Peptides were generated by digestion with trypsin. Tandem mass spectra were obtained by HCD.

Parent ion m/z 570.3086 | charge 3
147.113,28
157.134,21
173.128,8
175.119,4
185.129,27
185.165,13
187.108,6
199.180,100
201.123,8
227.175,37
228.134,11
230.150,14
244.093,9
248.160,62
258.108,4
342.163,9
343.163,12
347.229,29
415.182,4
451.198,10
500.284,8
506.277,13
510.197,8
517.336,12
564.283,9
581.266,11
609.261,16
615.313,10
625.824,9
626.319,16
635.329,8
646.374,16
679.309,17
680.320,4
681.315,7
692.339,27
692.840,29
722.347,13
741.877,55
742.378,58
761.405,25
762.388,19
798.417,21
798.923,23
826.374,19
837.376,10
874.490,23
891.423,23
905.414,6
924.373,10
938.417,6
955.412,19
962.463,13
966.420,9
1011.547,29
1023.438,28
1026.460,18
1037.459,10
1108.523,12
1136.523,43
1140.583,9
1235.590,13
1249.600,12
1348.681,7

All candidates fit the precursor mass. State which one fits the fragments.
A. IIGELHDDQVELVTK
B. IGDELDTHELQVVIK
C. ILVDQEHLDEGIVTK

C, sequence ILVDQEHLDEGIVTK.

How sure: 0.99
Assignments: y1 (147.11); VT-CO internal (173.13); a2 (199.18); VT internal (201.12); b2 (227.18); y2-H2O (230.15); DQ internal (244.09); y2 (248.16); QE internal (258.11); VDQ internal (343.16); y3 (347.23); LDEG internal (415.18); y9++ (506.28); DQEH internal (510.20); y5 (517.34); y11-H2O++ (625.82); y11-NH3++ (626.32); y6 (646.37); y12++ (692.34); y12++ 13C (692.84); y13++ (741.88); y13++ 13C (742.38); y7 (761.41); y14++ (798.42); y14++ 13C (798.92); y8 (874.49); y9 (1011.55); y10 (1140.58); b11 (1249.60)